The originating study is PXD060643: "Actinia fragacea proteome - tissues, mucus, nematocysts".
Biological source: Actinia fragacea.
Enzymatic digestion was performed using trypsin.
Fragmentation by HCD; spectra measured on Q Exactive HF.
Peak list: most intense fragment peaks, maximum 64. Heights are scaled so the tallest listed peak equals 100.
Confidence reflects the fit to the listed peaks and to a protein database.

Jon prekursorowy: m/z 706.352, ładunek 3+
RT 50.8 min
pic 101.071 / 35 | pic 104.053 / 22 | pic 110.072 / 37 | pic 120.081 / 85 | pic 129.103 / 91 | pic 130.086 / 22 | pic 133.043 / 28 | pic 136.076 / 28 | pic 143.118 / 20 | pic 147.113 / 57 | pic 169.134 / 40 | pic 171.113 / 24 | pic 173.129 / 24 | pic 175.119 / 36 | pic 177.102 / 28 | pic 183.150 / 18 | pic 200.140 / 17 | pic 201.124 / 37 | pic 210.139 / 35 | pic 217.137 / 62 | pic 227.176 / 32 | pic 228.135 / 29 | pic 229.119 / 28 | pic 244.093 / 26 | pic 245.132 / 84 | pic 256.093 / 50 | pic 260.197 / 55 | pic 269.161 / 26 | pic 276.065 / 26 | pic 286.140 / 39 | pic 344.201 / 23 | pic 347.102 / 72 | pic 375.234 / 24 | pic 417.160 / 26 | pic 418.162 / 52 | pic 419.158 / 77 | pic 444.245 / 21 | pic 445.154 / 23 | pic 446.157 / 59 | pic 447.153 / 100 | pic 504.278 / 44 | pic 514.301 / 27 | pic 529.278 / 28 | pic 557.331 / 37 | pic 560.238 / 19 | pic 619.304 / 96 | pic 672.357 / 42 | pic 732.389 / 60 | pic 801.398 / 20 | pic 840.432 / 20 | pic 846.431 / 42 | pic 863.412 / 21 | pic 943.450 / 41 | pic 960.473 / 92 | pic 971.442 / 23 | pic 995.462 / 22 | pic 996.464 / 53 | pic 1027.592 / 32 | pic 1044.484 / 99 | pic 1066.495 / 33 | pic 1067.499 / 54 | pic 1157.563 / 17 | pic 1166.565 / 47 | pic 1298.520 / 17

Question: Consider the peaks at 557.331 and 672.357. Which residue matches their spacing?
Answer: The gap amounts to 115.026; the matching residue is aspartate (D) at residue mass 115.027.

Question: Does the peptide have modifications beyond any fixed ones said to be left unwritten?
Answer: No modifications to list.

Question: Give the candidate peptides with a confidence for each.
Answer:
1) KSEVLDEQDINNLDESLR: 0.99

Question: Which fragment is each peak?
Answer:
ion	m/z
y1	175.119
y3	375.234
y4	504.278
y5	619.304
y6	732.389
y7	846.431
y8	960.473
b4	444.245
b5	557.331
b6	672.357
b7	801.398
b9	1044.484
b10	1157.563
y8-NH3	943.450
imm(Q)	101.071